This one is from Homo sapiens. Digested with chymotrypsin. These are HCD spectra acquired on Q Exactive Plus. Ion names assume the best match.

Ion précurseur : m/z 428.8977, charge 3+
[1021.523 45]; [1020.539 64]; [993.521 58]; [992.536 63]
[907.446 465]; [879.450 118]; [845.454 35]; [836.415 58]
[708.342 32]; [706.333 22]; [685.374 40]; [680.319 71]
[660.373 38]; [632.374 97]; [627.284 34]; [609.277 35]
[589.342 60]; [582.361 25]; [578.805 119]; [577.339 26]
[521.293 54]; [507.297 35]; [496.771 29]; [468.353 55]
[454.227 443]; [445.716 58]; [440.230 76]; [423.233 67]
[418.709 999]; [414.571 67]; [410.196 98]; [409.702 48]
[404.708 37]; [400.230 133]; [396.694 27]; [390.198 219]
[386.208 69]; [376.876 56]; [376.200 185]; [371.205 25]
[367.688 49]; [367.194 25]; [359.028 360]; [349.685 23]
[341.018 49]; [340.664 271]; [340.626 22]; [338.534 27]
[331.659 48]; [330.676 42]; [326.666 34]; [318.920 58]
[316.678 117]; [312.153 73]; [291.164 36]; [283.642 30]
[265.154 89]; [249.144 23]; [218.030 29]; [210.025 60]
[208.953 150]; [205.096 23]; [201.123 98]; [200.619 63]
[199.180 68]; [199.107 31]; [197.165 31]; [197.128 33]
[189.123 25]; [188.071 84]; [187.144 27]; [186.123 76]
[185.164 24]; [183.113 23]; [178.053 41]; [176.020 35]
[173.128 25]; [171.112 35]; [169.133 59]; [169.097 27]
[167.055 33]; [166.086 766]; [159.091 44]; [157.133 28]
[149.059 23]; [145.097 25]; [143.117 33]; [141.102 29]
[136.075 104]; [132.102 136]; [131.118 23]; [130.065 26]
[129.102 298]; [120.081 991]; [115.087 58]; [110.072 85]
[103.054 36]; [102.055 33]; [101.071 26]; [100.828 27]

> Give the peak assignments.
418.709 b8 2+
120.081 imm(F)
166.086 y1
907.446 b9
454.227 b9 2+
340.664 b6 2+
390.198 b7 2+
879.450 a9
410.196 b8-NH3 2+
265.154 y2
110.072 imm(H)
680.319 b6
1020.539 b10
992.536 a10
836.415 b8
445.716 b9-NH3 2+
331.659 b6-H2O 2+
409.702 b8-H2O 2+
283.642 b5 2+

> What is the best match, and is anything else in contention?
{"RGHNTNVGAIVF": "99%"}

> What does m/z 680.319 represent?
Identity of m/z 680.319: b6 - the first 6 residues (RGHNTN), charge 1+.

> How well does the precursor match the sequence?
The calculated m/z is 428.8984, so the error is -1.7 ppm.

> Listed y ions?
y1 and y2.